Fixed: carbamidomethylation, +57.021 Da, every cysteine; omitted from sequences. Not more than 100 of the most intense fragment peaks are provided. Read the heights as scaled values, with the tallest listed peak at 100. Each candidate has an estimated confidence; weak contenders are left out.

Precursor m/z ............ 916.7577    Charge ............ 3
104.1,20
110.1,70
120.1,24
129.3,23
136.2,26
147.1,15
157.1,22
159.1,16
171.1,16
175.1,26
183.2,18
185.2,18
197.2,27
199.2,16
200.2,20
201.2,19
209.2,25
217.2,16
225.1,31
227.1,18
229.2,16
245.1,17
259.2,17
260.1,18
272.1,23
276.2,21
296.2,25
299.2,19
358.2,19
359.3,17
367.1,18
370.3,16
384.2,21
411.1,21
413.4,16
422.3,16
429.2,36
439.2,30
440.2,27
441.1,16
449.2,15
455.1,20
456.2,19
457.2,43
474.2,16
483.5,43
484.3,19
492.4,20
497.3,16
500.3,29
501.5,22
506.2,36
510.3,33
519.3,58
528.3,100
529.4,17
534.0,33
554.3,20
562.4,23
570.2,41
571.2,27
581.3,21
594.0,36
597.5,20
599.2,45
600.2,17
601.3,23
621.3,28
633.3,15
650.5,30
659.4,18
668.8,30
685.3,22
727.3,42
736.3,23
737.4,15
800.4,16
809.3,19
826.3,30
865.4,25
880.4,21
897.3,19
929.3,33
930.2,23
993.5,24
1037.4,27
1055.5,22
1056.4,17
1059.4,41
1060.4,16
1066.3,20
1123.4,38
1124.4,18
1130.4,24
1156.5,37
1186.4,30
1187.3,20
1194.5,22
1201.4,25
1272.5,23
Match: TMSHAAQVASAMILAAAGHEDDFM(ox)TR [0.99]
Mods: oxidation on M24
Monoisotopic mass: 2747.2466 Da
Error: +1.7 ppm
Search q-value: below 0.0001
Protein: Putative major capsid protein (SPN3US_0075, G5DEG8)
Location: 68-93
Order not shown by the fragments: T1-H4, S10-A11, L14-A16, F23-M24
Peaks accounted for: 104.1: Imm-M; 110.1: Imm-H; 120.1: Imm-F; 175.1: y1; 229.2: b4^2+; 276.2: y2; 429.2: a4; 449.2: b9^2+; 457.2: b4; 528.3: b11^2+ or b5; 534.0: y8^2+; 562.4: y9^2+; 570.2: y4; 594.0: b12^2+; 599.2: b6; 600.2: b6 isotope; 650.5: b13^2+; 685.3: y5; 727.3: b7; 800.4: y6; 809.3: b8-17; 826.3: b8; 880.4: b9-17; 929.3: y7; 930.2: y7 isotope; 1037.4: b11-18; 1055.5: b11; 1056.4: b11 isotope; 1066.3: y8; 1123.4: y9; 1124.4: y9 isotope; 1186.4: b12; 1187.3: b12 isotope; 1194.5: y10

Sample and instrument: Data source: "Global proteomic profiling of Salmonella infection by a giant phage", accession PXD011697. The sample originates from Salmonella phage SPN3US. Recorded for this sample: material: cells; medium: M9CA medium with glucose. Proteins were subjected to digestion with trypsin. The data come from Orbitrap Fusion Lumos. Expect fragment mass errors of up to 0.5 m/z.